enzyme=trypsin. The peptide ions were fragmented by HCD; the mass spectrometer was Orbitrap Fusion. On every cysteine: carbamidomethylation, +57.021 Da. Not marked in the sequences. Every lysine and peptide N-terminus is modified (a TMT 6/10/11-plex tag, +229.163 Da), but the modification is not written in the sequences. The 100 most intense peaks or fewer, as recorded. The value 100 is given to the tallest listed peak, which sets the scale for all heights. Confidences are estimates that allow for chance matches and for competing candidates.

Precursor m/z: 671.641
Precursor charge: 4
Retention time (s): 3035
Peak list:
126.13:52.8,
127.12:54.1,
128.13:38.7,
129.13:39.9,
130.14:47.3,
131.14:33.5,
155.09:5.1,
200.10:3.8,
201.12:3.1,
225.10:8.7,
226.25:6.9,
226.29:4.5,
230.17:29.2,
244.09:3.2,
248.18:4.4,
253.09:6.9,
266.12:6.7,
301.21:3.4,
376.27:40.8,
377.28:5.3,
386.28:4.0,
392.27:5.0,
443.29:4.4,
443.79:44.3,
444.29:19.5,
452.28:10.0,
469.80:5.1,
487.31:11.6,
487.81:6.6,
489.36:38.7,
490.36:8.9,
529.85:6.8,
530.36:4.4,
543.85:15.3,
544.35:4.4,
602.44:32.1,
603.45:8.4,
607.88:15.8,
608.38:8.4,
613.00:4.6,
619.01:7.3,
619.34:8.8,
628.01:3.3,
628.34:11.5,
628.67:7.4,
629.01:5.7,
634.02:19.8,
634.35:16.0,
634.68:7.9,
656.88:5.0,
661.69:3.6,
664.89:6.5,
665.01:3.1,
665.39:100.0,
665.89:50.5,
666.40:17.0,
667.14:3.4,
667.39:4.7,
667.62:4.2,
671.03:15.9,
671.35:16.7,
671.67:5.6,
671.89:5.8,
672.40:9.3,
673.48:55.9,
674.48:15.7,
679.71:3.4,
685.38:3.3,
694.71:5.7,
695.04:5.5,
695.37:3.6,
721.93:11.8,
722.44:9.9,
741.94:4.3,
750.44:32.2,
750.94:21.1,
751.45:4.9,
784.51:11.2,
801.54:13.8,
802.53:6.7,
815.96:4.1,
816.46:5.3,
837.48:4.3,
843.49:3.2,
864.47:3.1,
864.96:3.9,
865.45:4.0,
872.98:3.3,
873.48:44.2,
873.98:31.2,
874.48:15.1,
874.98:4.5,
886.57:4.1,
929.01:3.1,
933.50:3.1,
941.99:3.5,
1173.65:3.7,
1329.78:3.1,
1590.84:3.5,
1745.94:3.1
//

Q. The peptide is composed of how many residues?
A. 18 residues.

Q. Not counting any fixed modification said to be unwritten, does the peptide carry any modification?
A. No, none.

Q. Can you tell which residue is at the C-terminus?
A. Lysine, K.

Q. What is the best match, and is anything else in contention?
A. {"AKLDSLQDIGMDHQALLK": "99%"}

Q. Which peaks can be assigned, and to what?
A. 126.13 reporter, 127.12 reporter, 128.13 reporter, 129.13 reporter, 130.14 reporter, 131.14 reporter, 200.10 int(QA), 201.12 int(SL), 225.10 int(DH-28), 230.17 intact tag, 244.09 int(QD), 253.09 int(DH), 266.12 int(HQ), 301.21 b1, 376.27 y1, 377.28 y1 13C, 386.28 b3(2+), 443.79 b4(2+), 444.29 b4(2+) 13C, 469.80 y6(2+), 487.31 b5(2+), 487.81 b5(2+) 13C, 489.36 y2, 490.36 y2 13C, 543.85 b6(2+), 544.35 b6(2+) 13C, 602.44 y3, 603.45 y3 13C, 607.88 b7(2+), 608.38 b7(2+) 13C, 628.34 b13(3+), 628.67 b13(3+) 13C, 629.01 b13(3+) 13C2, 656.88 b8-17(2+), 665.39 b8(2+), 665.89 b8(2+) 13C, 666.40 b8(2+) 13C2, 667.14 precursor-18(4+), 667.39 precursor-17(4+), 673.48 y4, 674.48 y4 13C, 694.71 b15(3+), 695.04 b15(3+) 13C, 695.37 b15(3+) 13C2, 721.93 b9(2+), 722.44 b9(2+) 13C, 741.94 b10-17(2+), 750.44 b10(2+), 750.94 b10(2+) 13C, 751.45 b10(2+) 13C2, 784.51 y5-17, 801.54 y5, 815.96 b11(2+), 816.46 b11(2+) 13C, 864.47 b12-18(2+), 864.96 b12-17(2+), 873.48 b12(2+), 873.98 b12(2+) 13C, 874.48 b12(2+) 13C2, 874.98 b12(2+) 13C3, 886.57 b4, 933.50 b13-17(2+), 1329.78 b8, 1745.94 b12

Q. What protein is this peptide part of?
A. Nucleobindin-2 (NUCB2, P80303), residues 120 to 137.

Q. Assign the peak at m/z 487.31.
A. The signal at m/z 487.31 corresponds to b5(2+), namely the first 5 residues (AKLDS), charge 2+.

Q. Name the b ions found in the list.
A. b1, b3, b4, b5, b6, b7, b8, b9, b10, b11, b12, b13 and b15.